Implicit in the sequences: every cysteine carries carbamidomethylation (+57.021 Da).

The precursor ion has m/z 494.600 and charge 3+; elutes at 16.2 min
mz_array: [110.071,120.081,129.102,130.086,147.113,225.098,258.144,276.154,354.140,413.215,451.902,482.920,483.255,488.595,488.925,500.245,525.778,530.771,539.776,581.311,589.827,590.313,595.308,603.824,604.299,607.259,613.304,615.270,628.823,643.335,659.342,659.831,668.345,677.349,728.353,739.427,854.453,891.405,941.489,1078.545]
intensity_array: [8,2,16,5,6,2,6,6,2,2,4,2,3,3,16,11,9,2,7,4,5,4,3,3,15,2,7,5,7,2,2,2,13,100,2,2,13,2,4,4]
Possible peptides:
  KPLRQMIDSHEK - 99%
Modifications: none | Share of listed intensity explained: 73% | Precursor neutral mass: 1480.778 Da
Annotated peaks: 110.071 H immonium | 129.102 y1-18 | 130.086 y1-17 | 147.113 y1 | 225.098 internal SH | 258.144 y2-18 | 276.154 y2 | 354.140 internal SHE | 413.215 y3 | 451.902 y11^3 | 488.595 parent-18^3 | 488.925 parent-17^3 | 500.245 y4 | 595.308 b10-17^2 | 603.824 b10^2 | 615.270 y5 | 628.823 y10^2 | 659.342 b11-18^2 | 659.831 b11-17^2 | 668.345 b11^2 | 677.349 y11^2 | 728.353 y6 | 739.427 internal PLRQMI

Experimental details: The sample: run type: standard. Acquired with HCD fragmentation. Sample: chemically synthesised peptides.